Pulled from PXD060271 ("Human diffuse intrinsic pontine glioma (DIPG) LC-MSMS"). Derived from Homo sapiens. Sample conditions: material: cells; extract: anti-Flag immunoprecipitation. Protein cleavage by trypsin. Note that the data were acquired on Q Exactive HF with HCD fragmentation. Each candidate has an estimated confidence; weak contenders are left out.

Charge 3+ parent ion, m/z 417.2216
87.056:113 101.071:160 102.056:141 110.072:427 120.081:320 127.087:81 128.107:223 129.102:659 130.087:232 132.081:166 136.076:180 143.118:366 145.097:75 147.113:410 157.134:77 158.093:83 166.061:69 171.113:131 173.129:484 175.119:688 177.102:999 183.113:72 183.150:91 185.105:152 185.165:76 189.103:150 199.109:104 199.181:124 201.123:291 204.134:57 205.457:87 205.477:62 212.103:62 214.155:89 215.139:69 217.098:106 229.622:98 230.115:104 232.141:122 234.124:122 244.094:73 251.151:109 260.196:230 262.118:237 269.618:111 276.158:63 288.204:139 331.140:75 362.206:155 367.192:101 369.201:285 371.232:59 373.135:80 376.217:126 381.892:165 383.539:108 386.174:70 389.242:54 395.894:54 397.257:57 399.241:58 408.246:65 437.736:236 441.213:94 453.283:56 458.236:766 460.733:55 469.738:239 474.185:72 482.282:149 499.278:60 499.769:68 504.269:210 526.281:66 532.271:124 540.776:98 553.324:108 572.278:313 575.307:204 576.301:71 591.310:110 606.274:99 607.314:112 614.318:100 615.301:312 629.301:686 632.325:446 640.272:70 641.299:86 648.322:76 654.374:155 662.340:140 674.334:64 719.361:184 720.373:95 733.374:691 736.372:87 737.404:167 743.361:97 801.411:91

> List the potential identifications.
TPLHM[+15.9949]TALHGR (99%)

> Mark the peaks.
175.119: y1 +R, 232.141: y2 +G, 369.201: y3 +H, 185.105: y3^2+, 482.282: y4 +L, 553.324: y5 +A, 654.374: y6 +T, 801.411: y7 +M[+15.9949], 469.738: y8^2+ +H, 526.281: y9^2+ +L, 383.539: y10^3+ +P, 199.109: b2 +TP, 158.093: y1-NH3, 437.736: y8-CH4SO^2+, 460.733: y8-H2O^2+, 171.113: a2, 110.072: H immonium